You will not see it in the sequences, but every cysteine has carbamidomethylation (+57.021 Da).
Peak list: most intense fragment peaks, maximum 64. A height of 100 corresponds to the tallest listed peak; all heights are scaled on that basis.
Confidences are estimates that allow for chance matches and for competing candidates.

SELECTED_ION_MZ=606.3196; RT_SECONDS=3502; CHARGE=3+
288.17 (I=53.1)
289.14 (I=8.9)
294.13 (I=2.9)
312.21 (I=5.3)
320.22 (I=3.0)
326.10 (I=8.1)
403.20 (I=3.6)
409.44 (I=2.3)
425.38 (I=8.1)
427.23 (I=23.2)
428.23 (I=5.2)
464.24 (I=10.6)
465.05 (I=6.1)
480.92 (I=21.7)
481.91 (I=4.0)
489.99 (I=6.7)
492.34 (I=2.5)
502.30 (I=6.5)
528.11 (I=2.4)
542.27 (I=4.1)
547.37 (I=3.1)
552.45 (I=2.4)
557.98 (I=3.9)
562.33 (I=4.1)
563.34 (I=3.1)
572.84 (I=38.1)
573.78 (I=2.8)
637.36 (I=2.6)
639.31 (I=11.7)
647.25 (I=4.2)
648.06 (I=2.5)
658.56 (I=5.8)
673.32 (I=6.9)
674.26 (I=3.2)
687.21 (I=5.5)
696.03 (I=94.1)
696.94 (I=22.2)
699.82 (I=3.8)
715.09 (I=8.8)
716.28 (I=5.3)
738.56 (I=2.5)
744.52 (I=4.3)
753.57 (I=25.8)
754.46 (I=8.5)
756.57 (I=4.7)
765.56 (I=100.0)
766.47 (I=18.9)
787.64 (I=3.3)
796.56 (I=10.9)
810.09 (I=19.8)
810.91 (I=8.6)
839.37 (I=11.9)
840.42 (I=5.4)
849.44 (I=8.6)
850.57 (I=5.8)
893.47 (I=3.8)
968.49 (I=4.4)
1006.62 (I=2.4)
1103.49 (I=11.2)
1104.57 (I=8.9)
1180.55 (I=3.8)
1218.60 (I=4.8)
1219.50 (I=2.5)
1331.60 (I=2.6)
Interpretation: TPLDPLSDEPLHVDLR (99%)
Modified residues: none
Molecular formula: C80H129N21O27
Monoisotopic mass: 1815.9367 Da
Protein's organism: Trypanosoma cruzi
Measured neutral mass: 1815.937 Da
Stretches of unproven order: P10-L11, L15-R16
Annotated peaks: 765.56 b14++, 696.03 y12++, 288.17 y2, 572.84 y15+++, 753.57 y13++, 427.23 b4, 480.92 y8-H2O++, 810.09 y14++, 839.37 b8, 639.31 y5, 464.24 y12+++, 849.44 y7, 425.38 y7++, 502.30 y4, 850.57 y7 M+1, 840.42 b8 M+1, 312.21 b3, 428.23 b4 M+1, 968.49 b9, 647.25 y11++, 1180.55 y10, 403.20 y3, 547.37 y9++, 320.22 y5++, 294.13 b3-H2O, 637.36 b6

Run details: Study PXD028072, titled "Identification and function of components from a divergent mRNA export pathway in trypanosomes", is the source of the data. The sample comes from Trypanosoma cruzi Dm28c. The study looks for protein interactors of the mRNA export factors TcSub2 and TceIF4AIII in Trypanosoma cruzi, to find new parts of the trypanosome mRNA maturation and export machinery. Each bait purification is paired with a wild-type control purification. Proteins were cut into peptides with trypsin. The spectra were recorded on LTQ Orbitrap XL ETD. Fragments were measured at unit resolution, so match them within 0.5 m/z.